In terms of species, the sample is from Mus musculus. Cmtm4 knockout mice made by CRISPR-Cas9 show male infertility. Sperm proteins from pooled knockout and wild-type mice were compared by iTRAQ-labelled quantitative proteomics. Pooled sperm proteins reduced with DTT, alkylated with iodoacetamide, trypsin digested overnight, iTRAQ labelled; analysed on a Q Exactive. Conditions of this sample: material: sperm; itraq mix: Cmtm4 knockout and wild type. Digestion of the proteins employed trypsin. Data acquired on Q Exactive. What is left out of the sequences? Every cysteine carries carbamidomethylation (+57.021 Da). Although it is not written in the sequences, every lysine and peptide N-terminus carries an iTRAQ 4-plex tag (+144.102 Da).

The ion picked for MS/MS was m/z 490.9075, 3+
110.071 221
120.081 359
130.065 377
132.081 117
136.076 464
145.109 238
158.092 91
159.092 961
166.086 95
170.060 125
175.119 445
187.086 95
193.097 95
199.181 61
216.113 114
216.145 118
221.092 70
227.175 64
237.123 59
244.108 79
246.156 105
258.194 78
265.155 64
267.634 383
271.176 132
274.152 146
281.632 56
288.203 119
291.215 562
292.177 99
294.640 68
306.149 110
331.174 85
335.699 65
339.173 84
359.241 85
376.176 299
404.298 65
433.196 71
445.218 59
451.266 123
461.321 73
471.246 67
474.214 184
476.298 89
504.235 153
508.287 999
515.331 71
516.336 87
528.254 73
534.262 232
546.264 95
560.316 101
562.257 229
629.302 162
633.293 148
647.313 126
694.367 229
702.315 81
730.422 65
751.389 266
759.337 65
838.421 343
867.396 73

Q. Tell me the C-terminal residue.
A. Arginine [R].

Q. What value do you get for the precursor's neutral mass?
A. By the relation M = (m/z − 1.00728) × 3, M is 1469.701 Da.

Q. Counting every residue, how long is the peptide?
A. Residues: 11.

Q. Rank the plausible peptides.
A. ACWASGWGYLR (confident)

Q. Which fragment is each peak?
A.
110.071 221 none
120.081 359 none
130.065 377 none
132.081 117 none
136.076 464 immonium Y
145.109 238 intact tag
158.092 91 y1-NH3
159.092 961 immonium W
166.086 95 none
170.060 125 none
175.119 445 y1
187.086 95 none
193.097 95 int GY-CO
199.181 61 none
216.113 114 int GW-CO
216.145 118 b1
221.092 70 int GY
227.175 64 none
237.123 59 none
244.108 79 int GW
246.156 105 none
258.194 78 none
265.155 64 none
267.634 383 none
271.176 132 y2-NH3
274.152 146 none
281.632 56 none
288.203 119 y2
291.215 562 none
292.177 99 none
294.640 68 none
306.149 110 none
331.174 85 none
335.699 65 none
339.173 84 y5-NH3²⁺
359.241 85 none
376.176 299 b2
404.298 65 none
433.196 71 none
445.218 59 none
451.266 123 y3
461.321 73 none
471.246 67 none
474.214 184 none
476.298 89 none
504.235 153 none
508.287 999 y4
515.331 71 none
516.336 87 none
528.254 73 none
534.262 232 a3
546.264 95 none
560.316 101 none
562.257 229 b3
629.302 162 none
633.293 148 b4
647.313 126 none
694.367 229 y5
702.315 81 b5-H2O
730.422 65 none
751.389 266 y6
759.337 65 b6-H2O
838.421 343 y7
867.396 73 none

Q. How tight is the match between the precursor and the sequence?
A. m/z calculated: 490.9071. Resulting error: +0.7 ppm.

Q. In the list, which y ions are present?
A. y1, y2, y3, y4, y5, y6 and y7.